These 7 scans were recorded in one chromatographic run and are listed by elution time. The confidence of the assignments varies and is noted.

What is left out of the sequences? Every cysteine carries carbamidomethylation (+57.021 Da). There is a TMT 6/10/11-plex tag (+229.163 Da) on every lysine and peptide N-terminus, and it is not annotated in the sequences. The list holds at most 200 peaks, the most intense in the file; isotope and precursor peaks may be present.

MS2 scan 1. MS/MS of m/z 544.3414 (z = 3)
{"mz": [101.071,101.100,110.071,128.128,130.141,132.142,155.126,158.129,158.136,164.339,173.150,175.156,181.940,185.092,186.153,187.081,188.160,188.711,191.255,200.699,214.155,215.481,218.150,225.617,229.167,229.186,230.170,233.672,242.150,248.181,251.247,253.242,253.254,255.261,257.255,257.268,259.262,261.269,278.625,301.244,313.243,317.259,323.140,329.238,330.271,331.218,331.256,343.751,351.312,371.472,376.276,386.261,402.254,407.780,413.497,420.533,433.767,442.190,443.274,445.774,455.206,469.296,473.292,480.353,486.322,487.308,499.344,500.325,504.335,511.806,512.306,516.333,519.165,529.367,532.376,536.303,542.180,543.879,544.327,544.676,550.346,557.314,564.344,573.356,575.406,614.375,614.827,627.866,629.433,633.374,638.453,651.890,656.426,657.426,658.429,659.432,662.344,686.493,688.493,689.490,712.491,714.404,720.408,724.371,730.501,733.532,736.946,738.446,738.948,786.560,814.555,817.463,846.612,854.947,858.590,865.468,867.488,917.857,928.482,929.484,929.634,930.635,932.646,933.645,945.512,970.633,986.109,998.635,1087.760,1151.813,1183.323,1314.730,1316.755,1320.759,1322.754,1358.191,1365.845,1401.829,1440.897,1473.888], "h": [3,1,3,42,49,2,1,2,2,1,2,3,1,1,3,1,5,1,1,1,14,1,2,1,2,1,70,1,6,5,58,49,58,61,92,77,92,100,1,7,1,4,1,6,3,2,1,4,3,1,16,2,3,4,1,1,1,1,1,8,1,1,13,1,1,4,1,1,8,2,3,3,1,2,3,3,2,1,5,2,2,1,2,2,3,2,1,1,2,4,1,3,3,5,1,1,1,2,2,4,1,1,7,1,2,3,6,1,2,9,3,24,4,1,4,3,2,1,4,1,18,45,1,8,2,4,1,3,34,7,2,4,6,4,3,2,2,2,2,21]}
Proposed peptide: VKQPSEQK
Estimated probability: 90%
Calculated mass: 1630.0022 Da
Intensity explained: 23%
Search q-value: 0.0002
Identified fragments:
| m/z | ion |
|---|---|
| 101.07 | imm Q |
| 128.13 | tag reporter |
| 130.14 | tag reporter |
| 230.17 | intact tag |
| 301.24 | a1 |
| 329.24 | b1 |
| 343.75 | b2++ |
| 376.28 | y1 |
| 407.78 | b3++ |
| 486.32 | y2-H2O |
| 487.31 | y2-NH3 |
| 504.34 | y2 |
| 564.34 | b6++ |
| 633.37 | y3 |
| 651.89 | y7++ |
| 686.49 | b2 |
| 720.41 | y4 |
| 786.56 | a3 |
| 814.56 | b3 |
| 817.46 | y5 |
| 928.48 | y6-NH3 |
| 929.48 | y6-NH3 iso1 |
| 945.51 | y6 |
| 998.64 | b5 |

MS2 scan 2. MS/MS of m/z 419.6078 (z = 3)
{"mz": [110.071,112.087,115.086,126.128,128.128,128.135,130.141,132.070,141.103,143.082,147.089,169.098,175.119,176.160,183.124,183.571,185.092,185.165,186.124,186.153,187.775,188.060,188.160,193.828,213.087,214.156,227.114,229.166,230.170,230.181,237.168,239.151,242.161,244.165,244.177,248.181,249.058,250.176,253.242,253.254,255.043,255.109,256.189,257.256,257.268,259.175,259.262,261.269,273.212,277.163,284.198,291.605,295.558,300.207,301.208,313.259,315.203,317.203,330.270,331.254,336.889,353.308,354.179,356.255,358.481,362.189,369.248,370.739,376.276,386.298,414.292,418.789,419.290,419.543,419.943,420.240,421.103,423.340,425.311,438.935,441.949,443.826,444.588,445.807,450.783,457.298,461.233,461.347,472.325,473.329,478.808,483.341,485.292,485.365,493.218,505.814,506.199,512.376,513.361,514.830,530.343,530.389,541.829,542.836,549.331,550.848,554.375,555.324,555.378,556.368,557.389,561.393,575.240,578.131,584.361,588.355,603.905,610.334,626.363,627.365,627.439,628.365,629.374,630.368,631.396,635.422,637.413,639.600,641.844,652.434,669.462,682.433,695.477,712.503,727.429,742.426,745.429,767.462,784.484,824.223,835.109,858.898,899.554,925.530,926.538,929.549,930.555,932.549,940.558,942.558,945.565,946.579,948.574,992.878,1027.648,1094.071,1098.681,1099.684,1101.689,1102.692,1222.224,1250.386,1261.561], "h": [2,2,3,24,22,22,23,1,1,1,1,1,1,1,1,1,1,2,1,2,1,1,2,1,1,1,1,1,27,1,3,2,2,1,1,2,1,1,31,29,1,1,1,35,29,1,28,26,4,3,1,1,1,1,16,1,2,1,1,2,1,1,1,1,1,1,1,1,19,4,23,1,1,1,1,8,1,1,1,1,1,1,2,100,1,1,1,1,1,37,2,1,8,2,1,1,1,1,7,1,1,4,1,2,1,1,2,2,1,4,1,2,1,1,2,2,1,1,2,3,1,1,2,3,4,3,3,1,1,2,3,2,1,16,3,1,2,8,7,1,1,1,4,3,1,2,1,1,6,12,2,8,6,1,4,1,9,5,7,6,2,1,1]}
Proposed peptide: ALVRDPK
Estimated probability: 98%
Calculated mass: 1255.8018 Da
Intensity explained: 33%
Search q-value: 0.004
Identified fragments:
| m/z | ion |
|---|---|
| 112.09 | imm R-NH3 |
| 126.13 | tag reporter |
| 128.13 | tag reporter |
| 128.14 | tag reporter |
| 130.14 | tag reporter |
| 230.17 | intact tag |
| 237.17 | y2++ |
| 273.21 | a1 |
| 301.21 | b1 |
| 376.28 | y1 |
| 386.30 | a2 |
| 414.29 | b2 |
| 473.33 | y2 |
| 478.81 | y6++ |
| 485.37 | a3 |
| 513.36 | b3 |
| 588.36 | y3 |
| 652.43 | b4-NH3 |
| 669.46 | b4 |
| 727.43 | y4-NH3 |
| 767.46 | b5-NH3 |
| 784.48 | b5 |

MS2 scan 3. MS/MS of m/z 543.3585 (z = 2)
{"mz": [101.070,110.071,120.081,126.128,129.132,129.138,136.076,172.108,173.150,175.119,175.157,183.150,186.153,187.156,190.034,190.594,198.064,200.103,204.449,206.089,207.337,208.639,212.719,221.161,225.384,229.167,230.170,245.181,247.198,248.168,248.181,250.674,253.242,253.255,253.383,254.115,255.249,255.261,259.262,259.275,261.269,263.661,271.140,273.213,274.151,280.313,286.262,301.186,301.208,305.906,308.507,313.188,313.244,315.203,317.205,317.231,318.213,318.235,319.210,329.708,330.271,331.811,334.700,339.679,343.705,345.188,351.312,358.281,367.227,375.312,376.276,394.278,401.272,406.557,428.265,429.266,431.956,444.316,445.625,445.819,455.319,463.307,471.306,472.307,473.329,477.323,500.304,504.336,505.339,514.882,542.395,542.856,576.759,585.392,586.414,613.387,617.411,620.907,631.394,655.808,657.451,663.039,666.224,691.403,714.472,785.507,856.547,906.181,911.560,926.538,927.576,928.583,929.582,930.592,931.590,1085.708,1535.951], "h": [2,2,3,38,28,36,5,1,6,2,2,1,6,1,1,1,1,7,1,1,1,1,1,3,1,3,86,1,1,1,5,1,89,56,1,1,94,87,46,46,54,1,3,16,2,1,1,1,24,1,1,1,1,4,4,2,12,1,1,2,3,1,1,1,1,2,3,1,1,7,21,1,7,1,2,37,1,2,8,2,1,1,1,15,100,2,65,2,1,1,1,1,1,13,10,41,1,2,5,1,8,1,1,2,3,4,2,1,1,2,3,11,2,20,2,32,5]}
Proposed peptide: AAGALPK
Estimated probability: 70%
Alternative assignments: AAGLAPK, probability 5%; something else, probability 25%
Two adjacent residues could be the other way round.
Identified fragments under the best match:
| m/z | ion |
|---|---|
| 126.13 | tag reporter |
| 129.13 | tag reporter |
| 129.14 | tag reporter |
| 200.10 | int AGA |
| 230.17 | intact tag |
| 273.21 | a1 |
| 301.21 | b1 |
| 313.19 | int AGAL |
| 376.28 | y1 |
| 401.27 | a3 |
| 429.27 | b3 |
| 455.32 | y2-H2O |
| 472.31 | a4 |
| 473.33 | y2 |
| 500.30 | b4 |
| 585.39 | a5 |
| 586.41 | y3 |
| 613.39 | b5 |
| 657.45 | y4 |
| 714.47 | y5 |
| 785.51 | y6 |
| 1085.71 | prec |

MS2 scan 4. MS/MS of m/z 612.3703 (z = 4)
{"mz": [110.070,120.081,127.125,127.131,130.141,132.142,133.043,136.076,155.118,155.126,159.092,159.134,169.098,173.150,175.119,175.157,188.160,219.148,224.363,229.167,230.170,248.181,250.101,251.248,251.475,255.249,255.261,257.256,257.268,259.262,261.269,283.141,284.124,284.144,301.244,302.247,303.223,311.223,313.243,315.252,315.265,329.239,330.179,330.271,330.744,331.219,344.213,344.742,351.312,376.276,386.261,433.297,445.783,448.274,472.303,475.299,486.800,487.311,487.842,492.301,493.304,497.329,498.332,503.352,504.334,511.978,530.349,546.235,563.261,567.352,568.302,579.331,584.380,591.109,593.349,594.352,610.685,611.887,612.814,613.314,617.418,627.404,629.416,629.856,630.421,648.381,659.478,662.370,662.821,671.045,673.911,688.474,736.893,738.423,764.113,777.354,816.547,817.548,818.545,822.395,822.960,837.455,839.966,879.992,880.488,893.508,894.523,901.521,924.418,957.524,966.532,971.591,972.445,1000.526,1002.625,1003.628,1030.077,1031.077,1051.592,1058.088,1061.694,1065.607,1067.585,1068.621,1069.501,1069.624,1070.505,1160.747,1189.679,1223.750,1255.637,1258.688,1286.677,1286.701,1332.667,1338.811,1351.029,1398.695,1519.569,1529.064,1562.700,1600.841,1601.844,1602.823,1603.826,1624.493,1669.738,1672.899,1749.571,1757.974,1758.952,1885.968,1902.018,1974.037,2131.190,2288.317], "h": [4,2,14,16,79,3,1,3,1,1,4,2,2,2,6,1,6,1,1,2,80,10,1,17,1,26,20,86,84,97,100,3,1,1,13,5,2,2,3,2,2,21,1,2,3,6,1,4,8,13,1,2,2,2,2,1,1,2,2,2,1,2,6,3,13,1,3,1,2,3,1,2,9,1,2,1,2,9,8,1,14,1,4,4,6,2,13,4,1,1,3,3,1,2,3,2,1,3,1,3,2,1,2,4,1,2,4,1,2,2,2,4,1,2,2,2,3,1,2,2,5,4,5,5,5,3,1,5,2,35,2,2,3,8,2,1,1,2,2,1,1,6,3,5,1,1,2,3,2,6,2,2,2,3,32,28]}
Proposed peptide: TKPGEEGEWKIQK
Estimated probability: 90%
Calculated mass: 2445.4403 Da
Intensity explained: 25%
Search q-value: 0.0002
Identified fragments:
| m/z | ion |
|---|---|
| 127.13 | tag reporter |
| 127.13 | tag reporter |
| 130.14 | tag reporter |
| 159.09 | imm W |
| 230.17 | intact tag |
| 303.22 | a1 |
| 331.22 | b1 |
| 344.74 | b2++ |
| 376.28 | y1 |
| 487.31 | y2-NH3 |
| 487.84 | y4++ |
| 504.33 | y2 |
| 579.33 | b7++ |
| 610.69 | b10+++ |
| 617.42 | y3 |
| 648.38 | b11+++ |
| 673.91 | y7++ |
| 688.47 | b2 |
| 736.89 | b9++ |
| 822.96 | y10-NH3++ |
| 879.99 | y11++ |
| 880.49 | y11++ iso1 |
| 971.59 | b5 |
| 1160.75 | y5 |
| 1286.70 | b8 |

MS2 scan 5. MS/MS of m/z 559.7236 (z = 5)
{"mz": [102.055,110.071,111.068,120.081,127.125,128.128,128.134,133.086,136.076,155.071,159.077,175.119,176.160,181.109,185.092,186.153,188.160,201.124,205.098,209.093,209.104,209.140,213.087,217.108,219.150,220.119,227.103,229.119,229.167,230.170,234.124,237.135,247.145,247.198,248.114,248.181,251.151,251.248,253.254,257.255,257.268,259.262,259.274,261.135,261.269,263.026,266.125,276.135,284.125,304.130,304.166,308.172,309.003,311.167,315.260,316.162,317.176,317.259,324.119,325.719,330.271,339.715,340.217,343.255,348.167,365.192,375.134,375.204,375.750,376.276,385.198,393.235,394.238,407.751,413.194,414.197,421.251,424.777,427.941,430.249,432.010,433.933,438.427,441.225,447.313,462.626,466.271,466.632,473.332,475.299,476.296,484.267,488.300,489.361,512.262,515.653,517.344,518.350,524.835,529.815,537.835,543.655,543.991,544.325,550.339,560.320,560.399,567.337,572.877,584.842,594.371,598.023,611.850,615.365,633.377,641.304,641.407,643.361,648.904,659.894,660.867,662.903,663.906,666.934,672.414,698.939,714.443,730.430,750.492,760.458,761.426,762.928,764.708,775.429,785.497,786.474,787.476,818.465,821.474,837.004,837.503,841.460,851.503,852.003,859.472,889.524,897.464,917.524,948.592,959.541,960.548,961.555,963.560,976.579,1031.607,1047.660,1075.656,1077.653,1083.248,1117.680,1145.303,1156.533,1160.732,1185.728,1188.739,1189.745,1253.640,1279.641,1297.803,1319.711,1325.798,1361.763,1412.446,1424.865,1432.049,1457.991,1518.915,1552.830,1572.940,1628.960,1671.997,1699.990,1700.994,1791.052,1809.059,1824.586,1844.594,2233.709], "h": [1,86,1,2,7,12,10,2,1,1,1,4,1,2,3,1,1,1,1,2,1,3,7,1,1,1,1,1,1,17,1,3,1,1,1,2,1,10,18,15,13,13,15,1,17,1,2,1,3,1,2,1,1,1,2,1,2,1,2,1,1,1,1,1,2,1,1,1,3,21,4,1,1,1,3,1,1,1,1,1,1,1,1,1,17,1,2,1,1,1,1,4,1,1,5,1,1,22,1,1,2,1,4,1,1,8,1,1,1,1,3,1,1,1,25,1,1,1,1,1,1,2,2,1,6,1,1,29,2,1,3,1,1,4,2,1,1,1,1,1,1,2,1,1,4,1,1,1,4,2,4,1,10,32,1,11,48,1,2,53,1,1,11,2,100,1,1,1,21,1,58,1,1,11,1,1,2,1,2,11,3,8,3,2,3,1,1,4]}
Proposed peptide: YKPEVLHVFGAHVEPDAAK
Estimated probability: 99%
Calculated mass: 2793.5786 Da
Intensity explained: 66%
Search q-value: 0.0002
Identified fragments:
| m/z | ion |
|---|---|
| 102.06 | imm E |
| 110.07 | imm H |
| 120.08 | imm F |
| 127.13 | tag reporter |
| 128.13 | tag reporter |
| 128.13 | tag reporter |
| 136.08 | imm Y |
| 181.11 | int AH-CO |
| 185.09 | int PD-CO |
| 201.12 | int EV-CO |
| 205.10 | int FG |
| 209.09 | int PE-H2O |
| 209.10 | int AH |
| 209.14 | int HV-CO |
| 213.09 | int PD |
| 219.15 | int VF-CO |
| 227.10 | int PE |
| 229.12 | int EV |
| 230.17 | intact tag |
| 237.14 | int HV |
| 247.15 | int VF |
| 251.15 | int LH |
| 266.13 | int GAH |
| 276.14 | int FGA |
| 284.13 | int PDA |
| 304.17 | int VFG |
| 308.17 | int AHV |
| 365.19 | int GAHV |
| 375.20 | int VFGA |
| 375.75 | b2++ |
| 376.28 | y1 |
| 393.24 | b1 |
| 394.24 | b1 iso1 |
| 413.19 | int FGAH |
| 414.20 | int FGAH iso1 |
| 441.23 | int HVFG |
| 447.31 | y2 |
| 518.35 | y3 |
| 529.82 | b5-NH3++ |
| 543.66 | b10+++ |
| 567.34 | b11+++ |
| 615.37 | y4-H2O |
| 633.38 | y4 |
| 730.43 | y5 |
| 750.49 | b2 |
| 786.47 | b9++ |
| 841.46 | y6-H2O |
| 859.47 | y6 |
| 948.59 | a4 |
| 976.58 | b4 |
| 1047.66 | a5 |
| 1075.66 | b5 |
| 1188.74 | b6 |
| 1189.75 | b6 iso1 |
| 1297.80 | a7 |
| 1325.80 | b7 |
| 1424.87 | b8 |
| 1628.96 | b10 |
| 1672.00 | a11 |
| 1699.99 | b11 |
| 1700.99 | b11 iso1 |

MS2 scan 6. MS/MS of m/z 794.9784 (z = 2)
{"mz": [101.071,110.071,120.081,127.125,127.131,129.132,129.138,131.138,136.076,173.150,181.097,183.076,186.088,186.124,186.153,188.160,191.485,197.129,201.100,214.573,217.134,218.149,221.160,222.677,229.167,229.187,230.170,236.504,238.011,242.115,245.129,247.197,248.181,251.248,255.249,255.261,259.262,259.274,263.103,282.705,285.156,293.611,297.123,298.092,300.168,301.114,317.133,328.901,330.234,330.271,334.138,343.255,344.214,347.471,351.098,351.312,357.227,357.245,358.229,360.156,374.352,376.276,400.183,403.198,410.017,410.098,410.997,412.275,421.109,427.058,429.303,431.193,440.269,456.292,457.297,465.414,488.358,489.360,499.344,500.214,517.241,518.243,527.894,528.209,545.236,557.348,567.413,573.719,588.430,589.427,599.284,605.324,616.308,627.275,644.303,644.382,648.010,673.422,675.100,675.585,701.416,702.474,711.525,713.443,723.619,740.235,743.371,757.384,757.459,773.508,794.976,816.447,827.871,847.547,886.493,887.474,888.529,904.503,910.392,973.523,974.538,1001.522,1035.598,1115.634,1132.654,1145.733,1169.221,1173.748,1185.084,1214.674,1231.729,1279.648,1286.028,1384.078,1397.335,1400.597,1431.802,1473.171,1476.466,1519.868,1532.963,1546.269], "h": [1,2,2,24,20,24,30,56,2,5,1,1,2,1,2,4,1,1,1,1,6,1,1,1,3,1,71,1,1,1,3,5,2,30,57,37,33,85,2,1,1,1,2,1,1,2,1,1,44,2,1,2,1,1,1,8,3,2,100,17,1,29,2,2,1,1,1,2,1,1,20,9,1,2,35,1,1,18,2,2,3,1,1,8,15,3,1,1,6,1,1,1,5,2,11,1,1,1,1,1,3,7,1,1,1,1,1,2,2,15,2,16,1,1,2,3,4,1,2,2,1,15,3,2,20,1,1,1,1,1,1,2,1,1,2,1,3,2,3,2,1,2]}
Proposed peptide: QVPFDANVIK
Estimated probability: 99%
Calculated mass: 1587.9390 Da
Intensity explained: 62%
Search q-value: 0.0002
Identified fragments:
| m/z | ion |
|---|---|
| 101.07 | imm Q |
| 120.08 | imm F |
| 127.13 | tag reporter |
| 127.13 | tag reporter |
| 129.13 | tag reporter |
| 129.14 | tag reporter |
| 131.14 | tag reporter |
| 186.09 | int AN |
| 197.13 | int VP |
| 217.13 | int PF-CO |
| 230.17 | intact tag |
| 245.13 | int PF |
| 263.10 | int FD |
| 285.16 | int ANV |
| 301.11 | int DAN |
| 330.23 | a1 |
| 334.14 | int FDA |
| 358.23 | b1 |
| 360.16 | int PFD |
| 376.28 | y1 |
| 400.18 | int DANV |
| 429.30 | a2 |
| 431.19 | int PFDA |
| 440.27 | b2-NH3 |
| 457.30 | b2 |
| 489.36 | y2 |
| 545.24 | int PFDAN |
| 588.43 | y3 |
| 589.43 | y3 iso1 |
| 644.30 | int PFDANV |
| 673.42 | a4 |
| 701.42 | b4 |
| 702.47 | y4 |
| 773.51 | y5 |
| 794.98 | prec++ |
| 816.45 | b5 |
| 887.47 | b6 |
| 888.53 | y6 |
| 1001.52 | b7 |
| 1035.60 | y7 |
| 1115.63 | y8-NH3 |
| 1132.65 | y8 |
| 1231.73 | y9 |

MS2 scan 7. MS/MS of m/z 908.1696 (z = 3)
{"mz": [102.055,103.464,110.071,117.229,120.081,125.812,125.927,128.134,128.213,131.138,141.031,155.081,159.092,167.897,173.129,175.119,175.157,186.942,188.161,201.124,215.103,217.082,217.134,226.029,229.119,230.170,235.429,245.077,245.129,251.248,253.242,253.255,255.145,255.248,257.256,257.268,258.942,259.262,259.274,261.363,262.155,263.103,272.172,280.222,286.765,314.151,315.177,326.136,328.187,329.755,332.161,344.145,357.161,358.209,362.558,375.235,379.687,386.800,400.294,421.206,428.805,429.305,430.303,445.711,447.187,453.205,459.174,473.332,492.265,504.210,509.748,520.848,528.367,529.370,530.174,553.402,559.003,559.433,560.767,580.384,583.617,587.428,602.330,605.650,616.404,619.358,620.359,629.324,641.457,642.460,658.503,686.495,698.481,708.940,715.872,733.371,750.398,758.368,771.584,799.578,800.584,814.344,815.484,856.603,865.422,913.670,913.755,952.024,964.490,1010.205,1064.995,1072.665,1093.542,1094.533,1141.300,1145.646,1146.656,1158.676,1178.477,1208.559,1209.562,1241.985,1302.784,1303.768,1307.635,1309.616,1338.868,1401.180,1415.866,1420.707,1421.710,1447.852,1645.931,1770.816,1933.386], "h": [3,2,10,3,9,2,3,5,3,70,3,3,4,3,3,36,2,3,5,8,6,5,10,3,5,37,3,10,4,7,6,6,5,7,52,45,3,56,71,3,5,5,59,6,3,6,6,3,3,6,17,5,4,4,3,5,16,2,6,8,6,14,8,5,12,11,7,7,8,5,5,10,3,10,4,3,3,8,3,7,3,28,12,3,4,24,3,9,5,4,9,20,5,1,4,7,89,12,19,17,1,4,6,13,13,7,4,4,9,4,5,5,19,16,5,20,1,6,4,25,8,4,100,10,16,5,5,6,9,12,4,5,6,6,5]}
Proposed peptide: KVLGP[+15.9949]AFDLVDEVDMPFSIR
Estimated probability: 98%
Calculated mass: 2721.4817 Da
Intensity explained: 52%
Identified fragments:
| m/z | ion |
|---|---|
| 102.06 | imm E |
| 120.08 | imm F |
| 128.13 | tag reporter |
| 131.14 | tag reporter |
| 173.13 | int SI-CO |
| 175.12 | y1 |
| 201.12 | int SI |
| 215.10 | int VD |
| 217.08 | int DE-CO |
| 217.13 | int PF-CO |
| 229.12 | int DL |
| 230.17 | intact tag |
| 245.08 | int DE |
| 245.13 | int PF |
| 263.10 | int FD |
| 326.14 | int VDE-H2O |
| 328.19 | int DLV |
| 332.16 | int P[+15.9949]AF |
| 344.15 | int VDE |
| 358.21 | y3-NH3 |
| 375.24 | y3 |
| 400.29 | b3++ |
| 428.81 | b4++ |
| 447.19 | int P[+15.9949]AFD |
| 459.17 | int DEVD |
| 520.85 | b6++ |
| 559.43 | a1 |
| 587.43 | b1 |
| 602.33 | y5-NH3 |
| 619.36 | y5 |
| 620.36 | y5 iso1 |
| 658.50 | a2 |
| 686.50 | b2 |
| 733.37 | y6-NH3 |
| 750.40 | y6 |
| 771.58 | a3 |
| 799.58 | b3 |
| 800.58 | b3 iso1 |
| 815.48 | b11++ |
| 856.60 | b4 |
| 865.42 | y7 |
| 964.49 | y8 |
| 1093.54 | y9 |
| 1208.56 | y10 |
| 1209.56 | y10 iso1 |
| 1302.78 | b8 |
| 1307.64 | y11 |
| 1415.87 | b9 |
| 1420.71 | y12 |
| 1421.71 | y12 iso1 |

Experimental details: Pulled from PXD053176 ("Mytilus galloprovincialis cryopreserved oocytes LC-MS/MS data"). This sample is of Mytilus galloprovincialis origin. Sample conditions: material: oocytes; multiplexed conditions: seawater control, DMSO 1.5 M, ethylene glycol 1.5 M, each cryoprotectant with flash freezing or monitored slow freezing; fraction: 6. The peptides come from proteins digested with trypsin. The instrument used was LTQ Orbitrap Elite.